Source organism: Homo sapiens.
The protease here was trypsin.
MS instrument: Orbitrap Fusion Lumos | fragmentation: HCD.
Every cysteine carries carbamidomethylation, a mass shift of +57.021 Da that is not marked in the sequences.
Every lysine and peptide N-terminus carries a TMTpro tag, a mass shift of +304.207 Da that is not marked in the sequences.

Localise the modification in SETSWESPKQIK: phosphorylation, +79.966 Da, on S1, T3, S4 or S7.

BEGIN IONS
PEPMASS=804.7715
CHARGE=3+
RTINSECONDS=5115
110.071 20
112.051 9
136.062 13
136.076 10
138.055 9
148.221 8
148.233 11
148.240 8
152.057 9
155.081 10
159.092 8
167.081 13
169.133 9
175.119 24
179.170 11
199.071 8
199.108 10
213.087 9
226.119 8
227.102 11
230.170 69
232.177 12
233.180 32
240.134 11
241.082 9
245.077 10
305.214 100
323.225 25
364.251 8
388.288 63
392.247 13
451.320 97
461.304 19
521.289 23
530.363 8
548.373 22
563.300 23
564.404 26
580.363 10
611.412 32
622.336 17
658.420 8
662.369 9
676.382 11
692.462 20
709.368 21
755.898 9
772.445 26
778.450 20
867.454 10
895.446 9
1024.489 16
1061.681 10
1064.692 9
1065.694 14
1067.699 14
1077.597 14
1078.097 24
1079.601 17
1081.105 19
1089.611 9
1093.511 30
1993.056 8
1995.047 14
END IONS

On the basis of b4 at 709.368, b5 at 895.446 and b6 at 1024.489, the site that fits is S7, not S4. A modification at S7 accounts for b3 at 622.336, b4 at 709.368 and b6 at 1024.489, whereas one at T3 does not. A modification at S7 accounts for b2 at 521.289, b3 at 622.336 and b4 at 709.368, whereas one at S1 does not. The modification resides on S7; written in full, SETSWES[+79.9663]PKQIK.

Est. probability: 99%
What each peak is:
451.32,y1
564.40,y2
692.46,y3
611.41,y5++
392.25,b1
521.29,b2
622.34,b3
709.37,b4
895.45,b5
1024.49,b6
1093.51,b7-H3PO4
364.25,a1
867.45,a5
658.42,int PKQ
159.09,Imm-W
305.21,intact tag